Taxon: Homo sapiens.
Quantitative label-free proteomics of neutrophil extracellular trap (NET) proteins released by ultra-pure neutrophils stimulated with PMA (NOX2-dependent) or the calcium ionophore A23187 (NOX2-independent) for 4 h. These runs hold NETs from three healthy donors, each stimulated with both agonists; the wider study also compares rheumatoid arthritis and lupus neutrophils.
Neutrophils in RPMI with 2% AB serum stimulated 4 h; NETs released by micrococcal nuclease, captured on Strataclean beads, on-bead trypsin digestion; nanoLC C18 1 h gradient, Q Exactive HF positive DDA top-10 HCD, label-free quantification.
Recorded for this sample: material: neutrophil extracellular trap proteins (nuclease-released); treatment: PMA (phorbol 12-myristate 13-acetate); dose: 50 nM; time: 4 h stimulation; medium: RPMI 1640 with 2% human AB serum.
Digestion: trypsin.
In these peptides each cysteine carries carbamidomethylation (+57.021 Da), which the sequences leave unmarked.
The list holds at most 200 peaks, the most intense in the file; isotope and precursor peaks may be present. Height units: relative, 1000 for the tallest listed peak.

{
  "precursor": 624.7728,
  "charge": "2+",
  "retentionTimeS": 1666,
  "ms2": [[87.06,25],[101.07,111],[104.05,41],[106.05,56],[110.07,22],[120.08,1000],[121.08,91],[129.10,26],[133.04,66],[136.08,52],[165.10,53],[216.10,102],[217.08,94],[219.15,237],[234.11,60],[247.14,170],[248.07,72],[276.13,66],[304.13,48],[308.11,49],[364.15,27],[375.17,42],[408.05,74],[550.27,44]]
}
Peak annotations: 101.07 -> Q immonium | 104.05 -> M immonium | 106.05 -> y1 | 120.08 -> F immonium | 121.08 -> F immonium isotope | 133.04 -> C(cam) immonium | 216.10 -> y2-H2O | 217.08 -> y2-NH3 | 219.15 -> a2 | 234.11 -> y2 | 247.14 -> b2 | 248.07 -> internal SC | 276.13 -> internal FQ | 304.13 -> internal MTA | 308.11 -> internal CF | 364.15 -> y3-NH3 | 375.17 -> internal MTAA | 550.27 -> b5
Possible sequences: {"FVMTAASCFQS": 0.80}
Precursor neutral mass: 1247.531 Da